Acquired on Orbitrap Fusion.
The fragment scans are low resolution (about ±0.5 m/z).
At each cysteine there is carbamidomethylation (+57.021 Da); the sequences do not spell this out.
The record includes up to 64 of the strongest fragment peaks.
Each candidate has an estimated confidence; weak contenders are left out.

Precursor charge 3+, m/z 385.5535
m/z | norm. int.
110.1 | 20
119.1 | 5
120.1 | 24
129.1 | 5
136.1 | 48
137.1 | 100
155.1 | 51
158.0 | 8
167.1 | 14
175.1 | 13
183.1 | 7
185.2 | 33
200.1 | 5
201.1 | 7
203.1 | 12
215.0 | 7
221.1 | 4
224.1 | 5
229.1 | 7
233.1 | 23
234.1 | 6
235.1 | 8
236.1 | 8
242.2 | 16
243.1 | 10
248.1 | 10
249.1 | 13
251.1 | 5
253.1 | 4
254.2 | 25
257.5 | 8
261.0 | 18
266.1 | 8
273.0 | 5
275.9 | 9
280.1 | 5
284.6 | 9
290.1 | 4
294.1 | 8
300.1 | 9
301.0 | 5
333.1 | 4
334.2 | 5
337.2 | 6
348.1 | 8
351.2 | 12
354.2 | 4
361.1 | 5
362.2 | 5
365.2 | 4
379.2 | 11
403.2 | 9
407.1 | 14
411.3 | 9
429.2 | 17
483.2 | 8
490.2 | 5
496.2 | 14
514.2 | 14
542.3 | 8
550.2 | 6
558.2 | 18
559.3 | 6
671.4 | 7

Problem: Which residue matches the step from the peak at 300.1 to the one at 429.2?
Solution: Measured gap 129.1 versus residue mass 129.0: a match to glutamate (E).

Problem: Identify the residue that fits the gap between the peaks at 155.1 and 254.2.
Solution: A residue mass of 99.1, that of valine (V), matches the observed gap of 99.1.

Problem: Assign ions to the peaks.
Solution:
155.1 → y1
254.2 → y2
514.2 → y4
300.1 → b2
429.2 → b3
542.3 → b4
137.1 → y1-H2O
236.1 → y2-H2O
496.2 → y8²⁺ or y4-H2O
136.1 → immonium Y

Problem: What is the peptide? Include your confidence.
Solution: YK[Label:13C(6)15N(2)]ELVEMVK[Label:13C(6)15N(2)]
Certainty: confident

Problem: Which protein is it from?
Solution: DnaJ homolog subfamily C member 2 (DNAJC2, Q99543), residues 596 to 604.

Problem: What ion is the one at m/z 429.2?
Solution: The signal at m/z 429.2 is annotated b3: the first 3 residues (YKE), charge 1+.

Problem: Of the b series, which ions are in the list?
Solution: b2, b3 and b4.